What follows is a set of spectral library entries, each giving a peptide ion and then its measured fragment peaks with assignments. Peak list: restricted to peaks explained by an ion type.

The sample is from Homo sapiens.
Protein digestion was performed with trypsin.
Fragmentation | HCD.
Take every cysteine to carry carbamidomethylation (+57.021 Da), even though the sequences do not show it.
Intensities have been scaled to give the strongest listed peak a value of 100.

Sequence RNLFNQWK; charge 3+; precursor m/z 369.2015
101.071 6 immonium Q
112.087 2 immonium R-NH3
120.081 100 immonium F
129.102 11 y1-H2O
130.086 8 y1-NH3
147.113 9 y1
159.091 6 immonium W
243.109 8 internal NQ
243.156 4 a2
254.124 3 b2-NH3
271.151 30 b2
316.164 2 y2-NH3
333.192 12 y2
356.240 35 a3
367.209 2 b3-NH3
384.235 43 b3
429.185 2 internal NQW
443.239 4 y3-H2O
444.223 5 y3-NH3
503.307 3 a4
531.304 6 b4
558.267 8 y4-NH3
575.292 11 y4
645.344 2 b5
705.335 2 y5-NH3
Posterior probability: 0.99